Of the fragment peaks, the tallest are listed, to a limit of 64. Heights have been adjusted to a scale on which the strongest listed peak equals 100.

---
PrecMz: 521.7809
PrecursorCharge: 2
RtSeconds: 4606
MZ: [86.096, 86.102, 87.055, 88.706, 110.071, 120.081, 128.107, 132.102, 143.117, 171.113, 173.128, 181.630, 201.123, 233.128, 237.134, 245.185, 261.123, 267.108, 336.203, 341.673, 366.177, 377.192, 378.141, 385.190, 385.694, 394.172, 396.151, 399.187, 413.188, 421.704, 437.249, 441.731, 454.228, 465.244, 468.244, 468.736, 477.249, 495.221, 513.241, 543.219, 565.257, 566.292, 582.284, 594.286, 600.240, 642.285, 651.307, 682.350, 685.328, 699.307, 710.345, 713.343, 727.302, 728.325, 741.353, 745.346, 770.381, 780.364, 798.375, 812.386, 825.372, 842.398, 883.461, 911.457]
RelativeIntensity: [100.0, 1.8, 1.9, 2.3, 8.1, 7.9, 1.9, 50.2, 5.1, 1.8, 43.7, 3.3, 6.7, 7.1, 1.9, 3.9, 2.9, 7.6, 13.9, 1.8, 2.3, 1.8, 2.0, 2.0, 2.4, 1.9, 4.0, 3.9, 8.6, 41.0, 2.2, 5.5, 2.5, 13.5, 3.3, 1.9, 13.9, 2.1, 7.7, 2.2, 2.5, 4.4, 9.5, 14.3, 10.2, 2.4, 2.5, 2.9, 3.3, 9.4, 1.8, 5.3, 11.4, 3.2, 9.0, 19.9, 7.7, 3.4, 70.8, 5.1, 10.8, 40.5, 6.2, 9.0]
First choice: VVHEEFGIL
Confidence in the match: confident
Modifications: none
Formula: C49H75N11O14
Calculated mass: 1041.5495 Da
Intensity explained: 54%
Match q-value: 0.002
Precursor neutral mass: 1041.547 Da
Termini: one end was not made by the enzyme
Residues the ladder does not order: V1-H3
Peak identities: 86.096 = Imm-L/I, 798.375 = b7, 132.102 = y1, 594.286 = b5, 336.203 = b3, 465.244 = b4, 741.353 = b6, 911.457 = b8, 110.071 = Imm-H, 120.081 = Imm-F, 770.381 = a7, 267.108 = internal-HE, 233.128 = b4++, 883.461 = a8, 143.117 = internal-GI-CO, 566.292 = a5, 396.151 = internal-HEE, 245.185 = y2, 780.364 = b7-H2O, 366.177 = internal-VHE, 437.249 = a4, 543.219 = internal-HEEF, 495.221 = internal-VHEE, 378.141 = internal-HEE-H2O, 237.134 = internal-VH, 171.113 = internal-GI

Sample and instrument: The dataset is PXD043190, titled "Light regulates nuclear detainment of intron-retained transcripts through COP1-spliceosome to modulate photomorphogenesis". The sample comes from Arabidopsis thaliana. Sample details: genotype: DCS2 overexpression (YFP tag); treatment: immunoprecipitation bait DCS2 (YFP tag). Proteins were proteolysed with trypsin. Note that the data were acquired on Orbitrap Fusion with HCD fragmentation.